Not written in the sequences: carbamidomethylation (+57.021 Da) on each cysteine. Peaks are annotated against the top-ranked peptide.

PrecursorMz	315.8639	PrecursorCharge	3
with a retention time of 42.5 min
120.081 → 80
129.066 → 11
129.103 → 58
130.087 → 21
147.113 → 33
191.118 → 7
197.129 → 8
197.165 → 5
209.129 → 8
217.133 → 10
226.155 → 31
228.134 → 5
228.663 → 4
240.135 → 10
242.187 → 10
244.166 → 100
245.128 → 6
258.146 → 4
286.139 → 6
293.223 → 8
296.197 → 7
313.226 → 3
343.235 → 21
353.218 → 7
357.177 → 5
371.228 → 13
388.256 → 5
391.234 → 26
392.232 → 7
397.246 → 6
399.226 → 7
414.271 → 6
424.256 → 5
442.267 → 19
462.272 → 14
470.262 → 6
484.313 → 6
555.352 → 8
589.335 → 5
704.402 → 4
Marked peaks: 244.166 y2, 120.081 imm. F, 129.103 y1-18, 147.113 y1, 226.155 y2-18, 391.234 y3, 343.235 a3, 130.087 y1-17, 442.267 int(KEIA), 462.272 y4, 371.228 b3, 242.187 b2, 217.133 int(FP-28), 240.135 int(KE-18), 555.352 b5, 353.218 b3-18, 484.313 b4, 245.128 int(FP), 704.402 y6, 258.146 int(KE)
Shortlist:
1. LKEIAFPK (very high, 99%)
PTMs: none | Molecular formula: C46H76N10O11 | Share of listed intensity explained: 79% | Backbone bonds with an ion: 6 of 7 | Organism: Homo sapiens | Residues whose order the peaks leave open: L1-K2

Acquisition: The sample is from Homo sapiens. Proteolysis was carried out with trypsin. Fragmentation used: HCD.